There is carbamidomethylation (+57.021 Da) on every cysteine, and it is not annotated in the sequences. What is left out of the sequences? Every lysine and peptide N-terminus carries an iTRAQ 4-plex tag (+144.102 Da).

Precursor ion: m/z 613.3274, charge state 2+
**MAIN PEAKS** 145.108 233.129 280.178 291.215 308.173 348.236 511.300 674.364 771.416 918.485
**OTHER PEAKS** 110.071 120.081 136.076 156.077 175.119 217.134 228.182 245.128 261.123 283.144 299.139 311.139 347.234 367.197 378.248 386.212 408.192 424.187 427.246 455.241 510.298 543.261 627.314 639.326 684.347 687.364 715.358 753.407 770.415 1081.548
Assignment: YFPYYGK, probability 99%
Formula: C57[13C]6H84N10[15N]2O13; Calculated monoisotopic mass: 1224.6423 Da; Error: -1.7 ppm; Share of listed intensity explained: 90%; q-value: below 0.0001; Measured neutral mass: 1224.640 Da
Peak labels:
120.081 imm F
136.076 imm Y
145.108 tag ion
217.134 internal FP-28
233.129 internal PY-28
245.128 internal FP
261.123 internal PY
280.178 a1
291.215 y1
308.173 b1
348.236 y2
386.212 y5^2
408.192 internal FPY
424.187 internal PYY
427.246 a2
455.241 b2
511.300 y3
674.364 y4
687.364 a4
715.358 b4
771.416 y5
918.485 y6

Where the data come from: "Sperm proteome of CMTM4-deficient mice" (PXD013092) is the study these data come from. Sampled organism(s): Mus musculus. The sample: material: sperm; itraq mix: Cmtm4 knockout and wild type. Digestion enzyme: trypsin. Measured on Q Exactive.